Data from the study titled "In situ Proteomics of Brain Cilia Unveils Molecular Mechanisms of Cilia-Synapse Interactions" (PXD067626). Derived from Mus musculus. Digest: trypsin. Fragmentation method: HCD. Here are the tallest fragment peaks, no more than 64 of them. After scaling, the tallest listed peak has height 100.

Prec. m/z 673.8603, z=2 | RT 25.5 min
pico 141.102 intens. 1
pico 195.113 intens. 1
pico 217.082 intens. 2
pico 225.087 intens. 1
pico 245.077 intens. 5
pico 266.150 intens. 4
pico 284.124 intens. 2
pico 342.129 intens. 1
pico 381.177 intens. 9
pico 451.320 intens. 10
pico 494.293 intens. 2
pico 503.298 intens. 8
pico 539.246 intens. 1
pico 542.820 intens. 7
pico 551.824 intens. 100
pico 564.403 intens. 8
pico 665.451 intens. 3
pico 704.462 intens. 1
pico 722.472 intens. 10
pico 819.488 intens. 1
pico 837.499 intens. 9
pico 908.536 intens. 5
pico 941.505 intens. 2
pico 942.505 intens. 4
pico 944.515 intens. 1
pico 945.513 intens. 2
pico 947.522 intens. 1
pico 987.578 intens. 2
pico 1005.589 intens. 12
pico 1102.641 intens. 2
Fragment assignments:
- y1 +K[+304.2071], 451.320
- y2 +L, 564.403
- y3 +T, 665.451
- y4 +G, 722.472
- y5 +D, 837.499
- y6 +A, 908.536
- y7 +P, 1005.589
- y7^2, 503.298
- y8 +P, 1102.641
- y8^2, 551.824
- b2 +DE, 245.077
- b3 +P, 342.129
- y4-H2O, 704.462
- y5-H2O, 819.488
- y7-H2O, 987.578
- y7-H2O^2, 494.293
- y8-H2O^2, 542.820
- a2, 217.082
- int PP, 195.113
- int PPA, 266.150
- int PAD, 284.124
- int PPAD, 381.177
- int PPADGT, 539.246
Rank 1: DEPPADGTLK[+304.2071] (confidence 99%)
Modified residues: a TMTpro tag on K10
Formula: C52[13C]7H96N12[15N]2O21
Calculated monoisotopic mass: 1345.7050 Da
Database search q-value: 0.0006
Protein: Serine/threonine-protein phosphatase 5 (Ppp5c, Q60676)
Species: Mus musculus